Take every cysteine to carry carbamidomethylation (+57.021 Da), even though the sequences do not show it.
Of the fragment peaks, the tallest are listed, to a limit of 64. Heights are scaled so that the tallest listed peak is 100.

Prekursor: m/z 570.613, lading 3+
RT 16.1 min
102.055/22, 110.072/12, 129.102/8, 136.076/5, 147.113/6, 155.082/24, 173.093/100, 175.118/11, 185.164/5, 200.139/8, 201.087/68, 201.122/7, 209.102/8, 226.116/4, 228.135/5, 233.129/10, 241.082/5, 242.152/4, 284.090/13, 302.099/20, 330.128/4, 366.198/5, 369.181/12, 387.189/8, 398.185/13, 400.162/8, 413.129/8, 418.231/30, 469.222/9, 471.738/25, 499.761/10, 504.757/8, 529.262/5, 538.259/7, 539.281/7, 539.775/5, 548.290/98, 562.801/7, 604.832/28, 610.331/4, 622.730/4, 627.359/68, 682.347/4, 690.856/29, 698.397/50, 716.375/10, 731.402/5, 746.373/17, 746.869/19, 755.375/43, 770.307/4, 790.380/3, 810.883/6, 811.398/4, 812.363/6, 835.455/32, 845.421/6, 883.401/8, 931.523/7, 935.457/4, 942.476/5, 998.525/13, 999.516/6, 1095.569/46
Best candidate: AEEGDIPYHAPQQVR
Posterior probability: 99%
Modifications: none
Matched intensity: 76%
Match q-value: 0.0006
Protein's organism: Homo sapiens
Residues the ladder does not order: A1-E2, G4-D5, P11-V14
Fragment ions: 173.093 = a2, 548.290 = y9++, 201.087 = b2, 627.359 = y5, 698.397 = y6, 1095.569 = y9, 755.375 = y13++, 835.455 = y7, 418.231 = y7++, 690.856 = y12++, 604.832 = y10++, 102.055 = Imm-E, 302.099 = internal EGD, 746.869 = y13-NH3++, 746.373 = y13-H2O++, 998.525 = y8, 398.185 = internal PYH, 284.090 = internal EGD-H2O, 110.072 = Imm-H, 175.118 = y1, 499.761 = y8++, 469.222 = internal PYHA, 209.102 = internal HA, 200.139 = internal QV-CO, 228.135 = internal QV, 136.076 = Imm-Y, 539.775 = y9-NH3++, 610.331 = y5-NH3, 682.347 = y12-NH3++, 330.128 = b3

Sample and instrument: The sample under study is from Homo sapiens. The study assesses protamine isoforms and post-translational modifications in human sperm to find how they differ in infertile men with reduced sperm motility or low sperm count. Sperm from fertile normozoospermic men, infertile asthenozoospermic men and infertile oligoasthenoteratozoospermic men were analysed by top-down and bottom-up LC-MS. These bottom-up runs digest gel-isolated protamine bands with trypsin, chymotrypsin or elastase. Experimental condition: material: sperm; extract: acid-extracted protamines, gel bands of protamine 1 and 2. Peptides were generated by digestion with trypsin. Measured on Orbitrap Fusion Lumos.